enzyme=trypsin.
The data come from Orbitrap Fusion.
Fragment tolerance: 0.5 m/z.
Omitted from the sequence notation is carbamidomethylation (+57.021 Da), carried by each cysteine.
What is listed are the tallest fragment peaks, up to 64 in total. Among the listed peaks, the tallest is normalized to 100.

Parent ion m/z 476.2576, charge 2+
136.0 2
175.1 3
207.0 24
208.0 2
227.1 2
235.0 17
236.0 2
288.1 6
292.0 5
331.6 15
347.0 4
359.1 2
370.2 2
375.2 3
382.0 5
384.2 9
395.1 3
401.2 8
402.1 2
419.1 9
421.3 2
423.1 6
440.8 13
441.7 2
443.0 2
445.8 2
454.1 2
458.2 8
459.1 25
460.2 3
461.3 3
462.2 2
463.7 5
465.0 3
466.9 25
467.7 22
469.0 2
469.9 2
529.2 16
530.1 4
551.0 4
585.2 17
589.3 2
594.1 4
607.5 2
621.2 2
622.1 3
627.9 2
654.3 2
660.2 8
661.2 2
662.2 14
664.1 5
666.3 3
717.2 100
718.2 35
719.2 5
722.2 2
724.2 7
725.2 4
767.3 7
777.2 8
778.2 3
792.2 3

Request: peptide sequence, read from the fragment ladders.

The precursor at m/z 476.2576, charge 2+, has a neutral mass of 950.501 Da.

Reading the y ions from the C-terminus, with water plus a proton (19.018) as the start:
y1 175.1: +156.1 = R
y2 288.1: +113.0 = L/I
y3 401.2: +113.1 = L/I
y4 529.2: +128.0 = K/Q
y5 660.2: +131.0 = M
y6 717.2: +57.0 = G
Between the last y ion and the whole peptide (MH+): 234.3 = possibly A + Y, or F + S, or H + P, or M(+15.99) + S (order not shown)

b series (read from the N-terminus; start 1.007, a proton):
b2 235.0: +234.0 = possibly A + Y, or F + S, or H + P, or M(+15.99) + S (order not shown)
b3 292.0: +57.0 = G
b4 423.1: +131.1 = M
b5 551.0: +127.9 = K/Q
MH+ minus water minus the last b ion: 382.5 = an open gap

That gives {234.0}GM(K/Q)LLR; these steps do not settle the rest. L stands for leucine or isoleucine, which have the same mass.

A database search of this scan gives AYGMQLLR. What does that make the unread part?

234.0 = AY (calculated 234.100)
Calculated mass 950.501 Da; observed 950.501 Da.

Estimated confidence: 99%
Assigned peaks: 136.0 is imm. Y, 175.1 is y1+, 207.0 is a2+, 235.0 is b2+, 288.1 is y2+, 292.0 is b3+, 359.1 is y6++, 384.2 is y3-NH3+, 401.2 is y3+, 402.1 is y3+ iso1, 423.1 is b4+, 440.8 is y7++, 466.9 is p-H2O++, 529.2 is y4+, 530.1 is y4+ iso1, 551.0 is b5+, 660.2 is y5+, 661.2 is y5+ iso1, 717.2 is y6+, 718.2 is y6+ iso1